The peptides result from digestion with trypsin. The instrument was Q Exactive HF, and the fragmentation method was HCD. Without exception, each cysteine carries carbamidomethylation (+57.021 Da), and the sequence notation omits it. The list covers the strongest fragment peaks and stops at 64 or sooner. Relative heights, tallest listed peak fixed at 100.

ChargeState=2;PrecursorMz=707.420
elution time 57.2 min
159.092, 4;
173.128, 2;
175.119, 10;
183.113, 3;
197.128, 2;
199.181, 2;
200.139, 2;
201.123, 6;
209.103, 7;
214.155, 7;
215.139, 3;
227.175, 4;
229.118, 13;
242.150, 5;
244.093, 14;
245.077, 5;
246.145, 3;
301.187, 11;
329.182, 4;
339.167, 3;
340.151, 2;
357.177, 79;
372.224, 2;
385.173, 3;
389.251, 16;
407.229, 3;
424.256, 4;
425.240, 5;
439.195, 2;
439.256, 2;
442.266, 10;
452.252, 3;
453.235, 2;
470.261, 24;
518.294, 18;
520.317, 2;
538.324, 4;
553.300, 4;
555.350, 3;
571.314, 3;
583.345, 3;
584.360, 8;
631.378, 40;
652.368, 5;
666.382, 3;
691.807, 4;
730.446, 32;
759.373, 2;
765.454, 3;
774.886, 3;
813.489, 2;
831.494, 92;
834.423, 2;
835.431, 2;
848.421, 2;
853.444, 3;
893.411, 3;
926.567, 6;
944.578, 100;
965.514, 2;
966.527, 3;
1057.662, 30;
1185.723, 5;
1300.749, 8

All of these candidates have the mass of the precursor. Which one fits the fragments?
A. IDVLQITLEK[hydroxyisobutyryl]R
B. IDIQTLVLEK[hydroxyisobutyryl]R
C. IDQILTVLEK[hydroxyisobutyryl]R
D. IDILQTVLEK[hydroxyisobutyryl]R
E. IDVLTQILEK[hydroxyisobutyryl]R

Which one? C, IDQILTVLEK[hydroxyisobutyryl]R. Matched b and y ions: 7 for A, 11 for B, 14 for C, 10 for D and 7 for E.

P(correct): 0.90
Interpreted peaks:
- y1, 175.12
- internal-LT-H2O, 197.13
- internal-IL-CO, 199.18
- a2, 201.12
- internal-QI-CO, 214.16
- internal-LT, 215.14
- internal-IL, 227.18
- b2, 229.12
- internal-QI, 242.15
- internal-DQ, 244.09
- a3, 329.18
- b3-H2O, 339.17
- b3-NH3, 340.15
- b3, 357.18
- y2-NH3, 372.22
- y2, 389.25
- a4, 442.27
- b4-H2O, 452.25
- b4-NH3, 453.24
- b4, 470.26
- y3, 518.29
- a5, 555.35
- b5, 583.35
- y9-H2O^2+, 584.36
- y4, 631.38
- b6-H2O, 666.38
- y5, 730.45
- b7-H2O, 765.45
- y6-H2O, 813.49
- y6, 831.49
- y7-H2O, 926.57
- y7, 944.58
- y8, 1057.66
- y9, 1185.72
- y10, 1300.75